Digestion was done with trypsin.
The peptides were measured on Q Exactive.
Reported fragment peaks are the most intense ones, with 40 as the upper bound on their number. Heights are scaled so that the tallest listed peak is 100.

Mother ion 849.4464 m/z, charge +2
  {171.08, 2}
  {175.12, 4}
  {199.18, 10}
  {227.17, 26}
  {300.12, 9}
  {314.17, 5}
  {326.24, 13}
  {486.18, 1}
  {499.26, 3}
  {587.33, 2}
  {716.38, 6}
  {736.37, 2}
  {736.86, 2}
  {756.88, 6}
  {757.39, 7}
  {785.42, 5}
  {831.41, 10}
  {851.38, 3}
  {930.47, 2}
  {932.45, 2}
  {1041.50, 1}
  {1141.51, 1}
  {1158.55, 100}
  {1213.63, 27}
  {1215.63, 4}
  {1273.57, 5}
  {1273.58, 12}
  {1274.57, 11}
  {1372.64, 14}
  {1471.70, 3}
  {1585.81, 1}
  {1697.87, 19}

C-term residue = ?
Arginine (R)

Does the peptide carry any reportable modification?
No, nothing to report.

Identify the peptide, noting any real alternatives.
1. LLVVDPETDEHFKR (high, 99%)

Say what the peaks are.
y9+ = 1158.55 | b2+ = 227.17 | precursor+ = 1697.87 | y11+ = 1372.64 | b3+ = 326.24 | y10+ = 1273.58 | y6+ = 831.41 | a2+ = 199.18 | y5+ = 716.38 | internal VVD = 314.17 | y1+ = 175.12 | y12+ = 1471.70 | y4+ = 587.33 | y7+ = 932.45 | y12++ isotope = 736.86 | y12++ = 736.37 | y9-NH3+ = 1141.51

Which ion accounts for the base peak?
At m/z 1158.55 the ion is y9+, which denotes the last 9 residues (PETDEHFKR), charge 1+.